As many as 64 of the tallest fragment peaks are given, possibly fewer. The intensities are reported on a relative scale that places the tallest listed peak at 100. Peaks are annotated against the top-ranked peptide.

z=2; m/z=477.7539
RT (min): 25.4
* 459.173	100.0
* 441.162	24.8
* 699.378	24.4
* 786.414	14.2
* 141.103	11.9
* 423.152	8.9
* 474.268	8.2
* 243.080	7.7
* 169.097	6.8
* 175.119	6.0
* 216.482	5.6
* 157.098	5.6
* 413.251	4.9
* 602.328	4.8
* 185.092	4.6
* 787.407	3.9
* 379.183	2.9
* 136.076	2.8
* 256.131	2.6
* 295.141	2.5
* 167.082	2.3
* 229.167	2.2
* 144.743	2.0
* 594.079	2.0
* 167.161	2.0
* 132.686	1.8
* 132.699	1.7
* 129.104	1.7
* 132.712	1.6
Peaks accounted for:
141.103: a2+
169.097: b2+
175.119: y1+
256.131: b3+
474.268: y4+
602.328: y5+
699.378: y6+
786.414: y7+
Match: APSPQGLER 0.99
Molecular formula: C40H67N13O14; Error: +0.2 ppm; Explained intensity: 29%; Bond coverage: 5 of 8; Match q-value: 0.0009

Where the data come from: The biological source of the sample is Aspergillus fumigatus CEA10. Conditions of this sample: strain: CEA10; extract: SDS buffer extract. Proteolytic enzyme: trypsin. Mass spectrometer: Q Exactive HF.